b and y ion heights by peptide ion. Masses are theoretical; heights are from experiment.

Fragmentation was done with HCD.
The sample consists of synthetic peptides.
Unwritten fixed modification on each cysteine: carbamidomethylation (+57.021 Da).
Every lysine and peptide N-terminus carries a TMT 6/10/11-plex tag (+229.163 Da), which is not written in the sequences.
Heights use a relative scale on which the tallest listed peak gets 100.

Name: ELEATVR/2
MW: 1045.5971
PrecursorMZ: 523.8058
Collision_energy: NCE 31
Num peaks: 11
175.119 100 y1
274.187 4 y2
359.213 27 b1
446.272 49 y4
472.297 11 b2
575.315 11 y5
601.339 53 b3
672.377 38 b4
688.399 31 y6
773.424 80 b5
872.493 44 b6

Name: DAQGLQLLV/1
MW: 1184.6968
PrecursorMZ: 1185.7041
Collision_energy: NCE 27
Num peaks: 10
345.197 11 b1
416.234 9 b2
544.293 29 b3
601.314 16 b4
714.398 52 b5
770.477 2 y7
841.514 4 y8
842.457 78 b6
955.541 100 b7
1068.625 96 b8

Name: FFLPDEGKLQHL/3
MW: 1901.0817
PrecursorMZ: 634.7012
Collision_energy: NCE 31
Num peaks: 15
132.102 7 y1
269.161 100 y2
377.239 13 b1
397.219 7 y3
462.795 16 y6²⁺
510.303 11 y4
524.307 19 b2
527.316 36 y7²⁺
633.356 14 y9²⁺
637.391 62 b3
696.900 39 b8²⁺
753.442 44 b9²⁺
817.471 89 b10²⁺
849.471 32 b5
978.513 7 b6

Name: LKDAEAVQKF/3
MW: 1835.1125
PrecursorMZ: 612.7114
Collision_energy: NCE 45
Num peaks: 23
166.086 2 y1
343.254 20 b1
350.760 5 b2²⁺
408.273 100 b3²⁺
443.792 14 b4²⁺
508.313 71 b5²⁺
523.344 31 y2
543.832 39 b6²⁺
593.366 10 b7²⁺
651.403 24 y3
700.512 4 b2
747.440 3 y9²⁺
750.471 10 y4
815.539 18 b3
821.508 8 y5
886.576 7 b4
950.551 4 y6
1015.619 19 b5
1021.588 7 y7
1086.656 13 b6
1136.615 4 y8
1185.724 6 b7
1313.783 3 b8

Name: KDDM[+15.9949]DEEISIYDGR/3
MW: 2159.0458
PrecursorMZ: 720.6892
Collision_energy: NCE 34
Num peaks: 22
175.119 8 y1
232.140 100 y2
294.218 2 b1²⁺
347.167 2 y3
351.731 25 b2²⁺
409.245 62 b3²⁺
482.762 2 b4²⁺
510.231 6 y4
540.276 13 b5²⁺
604.797 5 b6²⁺
623.315 11 y5
669.318 21 b7²⁺
710.347 19 y6
725.860 9 b8²⁺
769.376 10 b9²⁺
823.431 8 y7
825.918 2 b10²⁺
952.473 4 y8
964.964 6 b12²⁺
993.474 2 b13²⁺
1081.516 9 y9
1196.543 2 y10